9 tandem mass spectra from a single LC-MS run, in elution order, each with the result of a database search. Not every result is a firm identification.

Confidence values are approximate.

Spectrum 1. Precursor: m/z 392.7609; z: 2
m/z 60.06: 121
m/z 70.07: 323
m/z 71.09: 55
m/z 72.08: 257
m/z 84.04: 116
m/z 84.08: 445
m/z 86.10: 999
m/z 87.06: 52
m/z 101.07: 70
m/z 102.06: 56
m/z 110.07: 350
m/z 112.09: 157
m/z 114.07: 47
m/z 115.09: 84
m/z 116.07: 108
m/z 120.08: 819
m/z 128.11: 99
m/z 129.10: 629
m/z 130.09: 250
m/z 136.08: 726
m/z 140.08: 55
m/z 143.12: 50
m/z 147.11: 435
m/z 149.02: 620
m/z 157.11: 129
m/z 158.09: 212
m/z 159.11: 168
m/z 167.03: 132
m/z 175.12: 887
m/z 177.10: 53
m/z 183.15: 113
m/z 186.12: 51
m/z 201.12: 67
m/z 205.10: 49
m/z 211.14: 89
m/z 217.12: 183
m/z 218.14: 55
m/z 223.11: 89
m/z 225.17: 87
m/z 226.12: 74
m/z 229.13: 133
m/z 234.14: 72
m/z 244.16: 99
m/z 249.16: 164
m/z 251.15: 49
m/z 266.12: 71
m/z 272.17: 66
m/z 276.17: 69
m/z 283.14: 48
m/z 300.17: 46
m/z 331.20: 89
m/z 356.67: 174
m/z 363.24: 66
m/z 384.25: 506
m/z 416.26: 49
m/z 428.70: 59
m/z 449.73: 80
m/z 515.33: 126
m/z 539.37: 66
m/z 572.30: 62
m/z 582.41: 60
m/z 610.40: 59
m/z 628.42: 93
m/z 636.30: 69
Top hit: RIVVAAR
Match probability: 0.99
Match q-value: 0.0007 | Stretches of unproven order: V4-A5
Labelled peaks: 86.10 -> Imm-L/I; 175.12 -> y1; 384.25 -> precursor-NH3^2+; 72.08 -> Imm-V; 158.09 -> y1-NH3; 112.09 -> Imm-R-NH3; 229.13 -> y2-NH3; 157.11 -> y1-H2O; 515.33 -> y5; 628.42 -> y6; 539.37 -> b5; 582.41 -> a6; 610.40 -> b6; 416.26 -> y4; 300.17 -> y3-NH3

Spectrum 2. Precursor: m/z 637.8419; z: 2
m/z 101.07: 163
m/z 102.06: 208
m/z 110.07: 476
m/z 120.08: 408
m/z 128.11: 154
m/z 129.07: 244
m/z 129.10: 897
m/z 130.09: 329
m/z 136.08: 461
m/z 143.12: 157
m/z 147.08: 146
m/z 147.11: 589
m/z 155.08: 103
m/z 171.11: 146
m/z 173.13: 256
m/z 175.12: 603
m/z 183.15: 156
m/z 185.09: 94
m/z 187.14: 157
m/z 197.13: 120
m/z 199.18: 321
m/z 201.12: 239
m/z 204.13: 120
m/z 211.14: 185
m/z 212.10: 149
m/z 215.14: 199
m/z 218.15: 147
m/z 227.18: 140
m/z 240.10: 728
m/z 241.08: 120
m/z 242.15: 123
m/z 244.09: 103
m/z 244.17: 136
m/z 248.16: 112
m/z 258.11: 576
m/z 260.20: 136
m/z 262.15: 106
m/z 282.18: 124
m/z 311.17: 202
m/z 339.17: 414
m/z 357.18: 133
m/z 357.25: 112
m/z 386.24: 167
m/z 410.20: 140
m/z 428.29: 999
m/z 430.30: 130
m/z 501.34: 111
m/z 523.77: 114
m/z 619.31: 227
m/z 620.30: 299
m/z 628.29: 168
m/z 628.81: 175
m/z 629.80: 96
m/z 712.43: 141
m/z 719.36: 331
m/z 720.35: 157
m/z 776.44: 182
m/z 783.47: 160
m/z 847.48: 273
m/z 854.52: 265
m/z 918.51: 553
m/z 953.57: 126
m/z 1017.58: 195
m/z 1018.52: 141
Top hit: EQVAAM(ox)QAGLLK
Match probability: 0.99
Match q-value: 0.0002 | Stretches of unproven order: E1-Q2, A5-Q7, G9-L10
Labelled peaks: 129.10 -> y1-H2O; 240.10 -> b2-H2O; 147.11 -> y1; 258.11 -> b2; 918.51 -> y9; 339.17 -> b3-H2O; 130.09 -> y1-NH3; 847.48 -> y8; 102.06 -> a1; 1017.58 -> y10; 101.07 -> Imm-Q; 783.47 -> y8-CH4SO; 712.43 -> y7-CH4SO; 410.20 -> b4-H2O; 260.20 -> y2; 357.18 -> b3; 430.30 -> y4; 242.15 -> int(VAA); 241.08 -> b2-NH3; 501.34 -> y5

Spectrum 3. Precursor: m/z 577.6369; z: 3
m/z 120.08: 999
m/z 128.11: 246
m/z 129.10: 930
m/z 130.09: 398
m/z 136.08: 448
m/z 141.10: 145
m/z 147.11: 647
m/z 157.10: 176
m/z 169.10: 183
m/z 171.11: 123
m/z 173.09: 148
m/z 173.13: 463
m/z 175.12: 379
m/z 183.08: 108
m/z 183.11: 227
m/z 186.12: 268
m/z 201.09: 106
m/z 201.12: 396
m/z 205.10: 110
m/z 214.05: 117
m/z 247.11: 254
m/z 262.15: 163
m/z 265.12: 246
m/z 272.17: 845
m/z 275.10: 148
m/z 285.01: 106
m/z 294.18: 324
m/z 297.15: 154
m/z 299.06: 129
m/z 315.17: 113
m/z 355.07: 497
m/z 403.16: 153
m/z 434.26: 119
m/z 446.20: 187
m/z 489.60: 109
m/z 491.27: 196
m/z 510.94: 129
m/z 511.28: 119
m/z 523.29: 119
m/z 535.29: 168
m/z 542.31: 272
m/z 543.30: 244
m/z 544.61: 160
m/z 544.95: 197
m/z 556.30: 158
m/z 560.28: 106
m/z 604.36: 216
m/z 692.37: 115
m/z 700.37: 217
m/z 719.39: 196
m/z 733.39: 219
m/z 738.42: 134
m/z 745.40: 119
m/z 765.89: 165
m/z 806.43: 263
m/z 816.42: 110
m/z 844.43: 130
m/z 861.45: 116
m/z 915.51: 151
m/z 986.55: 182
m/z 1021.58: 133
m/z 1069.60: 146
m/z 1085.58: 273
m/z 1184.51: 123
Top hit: VTM(ox)GKEPPHLMSIFK
Match probability: 0.65
Lower-ranked matches: VTMGKEPPHLM(ox)SIFK (confidence 0.30)
Labelled peaks (top candidate): 120.08 -> Imm-F; 129.10 -> y1-H2O; 147.11 -> y1; 173.13 -> a2; 130.09 -> y1-NH3; 201.12 -> b2; 294.18 -> y2; 183.11 -> b2-H2O; 544.95 -> y14^3+ M+1; 535.29 -> y9^2+; 765.89 -> y13^2+; 544.61 -> y14^3+; 556.30 -> precursor-CH4SO^3+; 297.15 -> int(GKE-H2O); 1069.60 -> y9; 738.42 -> y6; 692.37 -> y12^2+; 315.17 -> int(GKE); 816.42 -> y14^2+

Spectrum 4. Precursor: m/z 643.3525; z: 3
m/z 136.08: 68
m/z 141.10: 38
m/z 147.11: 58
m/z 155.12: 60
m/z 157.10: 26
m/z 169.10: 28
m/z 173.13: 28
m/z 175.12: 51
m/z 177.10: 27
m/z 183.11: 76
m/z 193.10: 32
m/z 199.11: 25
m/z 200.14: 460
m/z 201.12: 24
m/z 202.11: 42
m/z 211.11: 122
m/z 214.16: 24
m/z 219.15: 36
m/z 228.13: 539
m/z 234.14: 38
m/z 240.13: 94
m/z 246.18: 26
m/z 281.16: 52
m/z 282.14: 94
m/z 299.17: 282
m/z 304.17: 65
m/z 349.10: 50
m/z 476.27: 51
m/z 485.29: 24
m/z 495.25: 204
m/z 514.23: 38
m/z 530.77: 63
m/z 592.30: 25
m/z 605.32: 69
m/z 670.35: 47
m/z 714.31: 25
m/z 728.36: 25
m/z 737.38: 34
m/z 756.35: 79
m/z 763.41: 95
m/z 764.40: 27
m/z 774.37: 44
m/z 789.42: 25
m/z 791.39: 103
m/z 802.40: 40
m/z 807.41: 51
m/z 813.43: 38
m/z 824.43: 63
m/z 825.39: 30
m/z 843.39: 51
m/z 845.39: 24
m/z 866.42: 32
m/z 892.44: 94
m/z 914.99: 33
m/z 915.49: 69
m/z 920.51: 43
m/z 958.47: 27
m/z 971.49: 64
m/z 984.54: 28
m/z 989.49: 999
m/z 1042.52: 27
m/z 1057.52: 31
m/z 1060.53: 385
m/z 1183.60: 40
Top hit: VGFVTYNKVLHFYNVK
Match probability: 0.90
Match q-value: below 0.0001 | Stretches of unproven order: T5-L10, F12-N14
Labelled peaks: 763.41 -> y12^2+; 915.49 -> y15^2+ M+1; 136.08 -> Imm-Y; 304.17 -> b3; 147.11 -> y1; 807.41 -> y6; 670.35 -> y5; 914.99 -> y15^2+; 246.18 -> y2; 157.10 -> b2
Probable co-eluting peptide: NLAPTWEELSK/2 at m/z 644.33, with 228.13 -> b2; 234.14 -> y2; 299.17 -> b3; 476.27 -> y4; 791.39 -> y6; 892.44 -> y7; 989.49 -> y8; 1060.53 -> y9

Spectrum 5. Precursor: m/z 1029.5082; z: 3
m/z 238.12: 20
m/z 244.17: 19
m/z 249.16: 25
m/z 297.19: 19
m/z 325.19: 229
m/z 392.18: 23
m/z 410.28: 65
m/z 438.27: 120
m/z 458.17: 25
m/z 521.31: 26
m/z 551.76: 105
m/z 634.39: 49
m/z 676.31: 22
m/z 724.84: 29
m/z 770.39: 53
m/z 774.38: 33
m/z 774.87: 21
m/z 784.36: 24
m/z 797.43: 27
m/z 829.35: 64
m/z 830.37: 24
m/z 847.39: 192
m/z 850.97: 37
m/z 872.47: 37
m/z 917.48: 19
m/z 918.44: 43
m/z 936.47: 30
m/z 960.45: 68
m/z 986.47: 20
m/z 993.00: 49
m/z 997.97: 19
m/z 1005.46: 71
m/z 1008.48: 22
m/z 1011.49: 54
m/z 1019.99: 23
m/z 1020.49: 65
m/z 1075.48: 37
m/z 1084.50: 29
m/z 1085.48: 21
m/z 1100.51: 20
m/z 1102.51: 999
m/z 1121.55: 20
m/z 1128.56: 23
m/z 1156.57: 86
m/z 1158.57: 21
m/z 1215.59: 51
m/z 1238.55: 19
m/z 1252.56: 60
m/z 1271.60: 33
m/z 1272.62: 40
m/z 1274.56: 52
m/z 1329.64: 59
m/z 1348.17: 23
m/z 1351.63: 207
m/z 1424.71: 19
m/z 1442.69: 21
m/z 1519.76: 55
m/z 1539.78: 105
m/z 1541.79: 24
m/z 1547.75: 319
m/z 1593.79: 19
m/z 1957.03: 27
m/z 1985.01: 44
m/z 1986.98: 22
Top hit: IYDPNNSRYEVPVPLNIPSAPSSTNEGR
Match probability: 0.90
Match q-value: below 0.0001 | Stretches of unproven order: I1-D3, P4-R8, Y9-E10, P14-L15, S19-A20, P21-T24, N25-R28
Labelled peaks: 1102.51 -> y11; 1547.75 -> b13; 325.19 -> int(PLN); 1351.63 -> b11; 847.39 -> y8; 438.27 -> int(PLNI); 551.76 -> y11^2+; 1539.78 -> y15; 1005.46 -> y10; 960.45 -> b8; 1252.56 -> b10; 1329.64 -> y13; 1519.76 -> a13; 770.39 -> y15^2+; 1215.59 -> y12; 634.39 -> int(PVPLNI); 993.00 -> b17^2+; 1985.01 -> b17; 774.38 -> b13^2+; 936.47 -> b16^2+; 1084.50 -> y11-H2O; 724.84 -> b12^2+; 1957.03 -> a17; 521.31 -> int(PVPLN); 249.16 -> a2; 830.37 -> y8-NH3; 1348.17 -> y25^2+; 392.18 -> b3; 676.31 -> b11^2+; 1085.48 -> y11-NH3; 238.12 -> y4^2+; 1424.71 -> y14-H2O

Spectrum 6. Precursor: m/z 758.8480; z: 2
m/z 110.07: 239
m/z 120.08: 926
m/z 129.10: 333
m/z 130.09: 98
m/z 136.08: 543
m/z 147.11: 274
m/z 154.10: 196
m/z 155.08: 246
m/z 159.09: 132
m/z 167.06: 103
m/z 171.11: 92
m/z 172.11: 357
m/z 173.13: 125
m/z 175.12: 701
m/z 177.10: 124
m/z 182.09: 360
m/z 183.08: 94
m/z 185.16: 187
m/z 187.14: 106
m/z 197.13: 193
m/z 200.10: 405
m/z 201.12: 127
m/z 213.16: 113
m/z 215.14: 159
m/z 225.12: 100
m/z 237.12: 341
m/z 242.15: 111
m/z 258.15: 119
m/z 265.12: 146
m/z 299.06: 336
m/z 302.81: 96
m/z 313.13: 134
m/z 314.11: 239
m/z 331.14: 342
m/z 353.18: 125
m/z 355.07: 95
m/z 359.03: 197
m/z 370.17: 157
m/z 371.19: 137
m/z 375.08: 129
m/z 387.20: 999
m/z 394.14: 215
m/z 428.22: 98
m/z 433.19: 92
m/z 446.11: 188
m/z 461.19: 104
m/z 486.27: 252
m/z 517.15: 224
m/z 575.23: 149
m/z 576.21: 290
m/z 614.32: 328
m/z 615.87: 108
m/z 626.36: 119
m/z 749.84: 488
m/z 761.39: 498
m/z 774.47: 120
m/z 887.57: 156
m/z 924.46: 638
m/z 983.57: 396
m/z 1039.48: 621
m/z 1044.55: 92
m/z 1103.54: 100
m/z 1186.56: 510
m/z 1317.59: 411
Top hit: QAMFDYFQVPDR
Match probability: 0.99
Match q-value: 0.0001 | Stretches of unproven order: Q1-A2, P10-D11
Labelled peaks: 387.20 -> y3; 120.08 -> Imm-F; 175.12 -> y1; 924.46 -> y7; 1039.48 -> y8; 136.08 -> Imm-Y; 1186.56 -> y9; 761.39 -> y6; 749.84 -> precursor-H2O^2+; 1317.59 -> y10; 200.10 -> b2; 182.09 -> b2-H2O; 172.11 -> a2; 331.14 -> b3; 614.32 -> y5; 576.21 -> b5-NH3; 486.27 -> y4; 314.11 -> b3-NH3; 394.14 -> int(MFD); 197.13 -> int(VP); 370.17 -> y3-NH3; 575.23 -> b5-H2O; 313.13 -> b3-H2O; 183.08 -> b2-NH3

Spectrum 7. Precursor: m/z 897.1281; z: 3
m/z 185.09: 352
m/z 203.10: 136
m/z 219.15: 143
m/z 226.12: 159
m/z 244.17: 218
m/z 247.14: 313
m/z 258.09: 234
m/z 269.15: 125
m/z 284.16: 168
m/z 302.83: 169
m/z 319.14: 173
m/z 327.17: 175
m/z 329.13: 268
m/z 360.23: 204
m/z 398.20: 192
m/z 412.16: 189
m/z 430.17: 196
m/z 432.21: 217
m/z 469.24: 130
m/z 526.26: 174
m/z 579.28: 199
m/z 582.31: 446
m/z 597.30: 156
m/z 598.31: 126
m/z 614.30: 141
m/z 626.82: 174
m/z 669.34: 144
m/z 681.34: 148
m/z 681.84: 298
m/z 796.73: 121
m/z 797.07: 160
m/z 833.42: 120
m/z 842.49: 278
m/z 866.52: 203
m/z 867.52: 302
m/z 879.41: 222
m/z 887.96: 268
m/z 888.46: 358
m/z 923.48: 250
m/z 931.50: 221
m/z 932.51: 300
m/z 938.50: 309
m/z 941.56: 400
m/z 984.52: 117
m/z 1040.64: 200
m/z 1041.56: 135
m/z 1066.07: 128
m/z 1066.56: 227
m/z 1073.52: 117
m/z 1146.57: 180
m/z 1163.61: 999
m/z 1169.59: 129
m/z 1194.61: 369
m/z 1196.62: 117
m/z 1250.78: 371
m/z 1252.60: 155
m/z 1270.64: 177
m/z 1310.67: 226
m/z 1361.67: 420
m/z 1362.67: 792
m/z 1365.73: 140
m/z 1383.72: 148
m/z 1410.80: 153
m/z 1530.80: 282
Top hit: TTVPC(cam)ATIAGFC(cam)C(cam)PLVVTMRPIPK
Match probability: 0.90
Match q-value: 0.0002 | Stretches of unproven order: P4-C5, A6-I8, G10-C12, P14-L15, T18-I22, P23-K24
Labelled peaks: 941.56 -> y8; 1250.78 -> y11; 1194.61 -> y21^2+; 888.46 -> y15^2+ M+1; 185.09 -> b2-H2O; 842.49 -> y7; 887.96 -> y15^2+; 923.48 -> y16^2+; 244.17 -> y2; 1040.64 -> y9; 284.16 -> b3-H2O; 1410.80 -> y12; 614.30 -> int(PC(cam)ATIA); 203.10 -> b2; 1066.07 -> y19^2+

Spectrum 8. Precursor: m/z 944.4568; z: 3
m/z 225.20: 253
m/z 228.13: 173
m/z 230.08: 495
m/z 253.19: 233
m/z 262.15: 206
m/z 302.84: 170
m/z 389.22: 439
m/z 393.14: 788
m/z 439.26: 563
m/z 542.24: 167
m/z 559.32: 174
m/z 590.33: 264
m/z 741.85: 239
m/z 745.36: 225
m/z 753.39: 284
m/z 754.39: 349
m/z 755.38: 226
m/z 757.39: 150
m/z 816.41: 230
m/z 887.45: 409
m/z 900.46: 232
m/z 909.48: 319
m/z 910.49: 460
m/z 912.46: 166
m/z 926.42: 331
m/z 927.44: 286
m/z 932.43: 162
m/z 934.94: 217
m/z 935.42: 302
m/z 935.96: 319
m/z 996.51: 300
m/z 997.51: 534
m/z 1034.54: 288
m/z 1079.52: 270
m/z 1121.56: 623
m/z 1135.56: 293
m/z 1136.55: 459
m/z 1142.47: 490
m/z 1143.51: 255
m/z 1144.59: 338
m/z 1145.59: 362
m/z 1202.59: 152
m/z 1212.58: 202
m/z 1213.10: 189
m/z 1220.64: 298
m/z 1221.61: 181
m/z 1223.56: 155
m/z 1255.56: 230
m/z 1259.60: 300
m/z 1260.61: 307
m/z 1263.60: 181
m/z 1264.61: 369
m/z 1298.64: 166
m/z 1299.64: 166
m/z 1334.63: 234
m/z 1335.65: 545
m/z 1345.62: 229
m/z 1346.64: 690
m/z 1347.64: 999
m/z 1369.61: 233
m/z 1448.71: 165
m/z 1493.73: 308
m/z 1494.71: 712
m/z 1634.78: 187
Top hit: VPEDTPASETDINLEVSFAEQAVNQK
Match probability: 0.90
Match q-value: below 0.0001 | Stretches of unproven order: V1-T5, P6-E9, T10-D11, L14-E15, E20-Q21, A22-V23, N24-K26
Labelled peaks: 1121.56 -> y10; 1142.47 -> b11; 1136.55 -> y21-H2O^2+; 389.22 -> y3; 887.45 -> y8; 926.42 -> b9; 1220.64 -> y11; 1034.54 -> y9; 1369.61 -> b13; 1255.56 -> b12; 816.41 -> y7; 559.32 -> y5; 542.24 -> b5

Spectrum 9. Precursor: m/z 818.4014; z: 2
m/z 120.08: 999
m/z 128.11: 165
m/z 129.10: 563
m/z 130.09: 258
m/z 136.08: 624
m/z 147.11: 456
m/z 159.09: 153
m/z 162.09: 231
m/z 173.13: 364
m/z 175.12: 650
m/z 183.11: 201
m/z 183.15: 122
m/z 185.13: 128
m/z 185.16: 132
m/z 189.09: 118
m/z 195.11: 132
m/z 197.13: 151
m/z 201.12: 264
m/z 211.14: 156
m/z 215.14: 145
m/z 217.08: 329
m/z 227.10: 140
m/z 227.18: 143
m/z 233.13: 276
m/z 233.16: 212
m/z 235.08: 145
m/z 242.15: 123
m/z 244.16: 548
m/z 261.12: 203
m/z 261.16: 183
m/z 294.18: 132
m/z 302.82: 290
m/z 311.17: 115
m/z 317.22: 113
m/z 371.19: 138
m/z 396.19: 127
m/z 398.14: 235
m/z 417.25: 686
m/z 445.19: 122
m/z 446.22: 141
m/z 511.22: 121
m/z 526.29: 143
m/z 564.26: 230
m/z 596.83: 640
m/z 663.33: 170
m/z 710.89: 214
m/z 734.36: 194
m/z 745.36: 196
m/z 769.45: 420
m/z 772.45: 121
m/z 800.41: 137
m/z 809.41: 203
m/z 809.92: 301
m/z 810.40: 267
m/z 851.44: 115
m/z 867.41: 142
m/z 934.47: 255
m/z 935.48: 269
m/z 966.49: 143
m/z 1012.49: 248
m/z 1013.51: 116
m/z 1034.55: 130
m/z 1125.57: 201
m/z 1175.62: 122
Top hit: M(ox)SYLLYQMLC(cam)GIK
Match probability: 0.99
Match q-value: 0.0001 | Stretches of unproven order: M1-S2, Y6-C10, G11-I12
Labelled peaks: 136.08 -> Imm-Y; 129.10 -> y1-H2O; 147.11 -> y1; 130.09 -> y1-NH3; 1012.49 -> y8; 398.14 -> b3; 1125.57 -> y9; 235.08 -> b2; 511.22 -> b4; 317.22 -> y3

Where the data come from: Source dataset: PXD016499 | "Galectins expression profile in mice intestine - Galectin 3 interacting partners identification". Sample: Mus musculus. Conditions of this sample: strain: C57BL/6; material: jejunum enterocytes. The sample was digested using trypsin. Precursors were fragmented using HCD.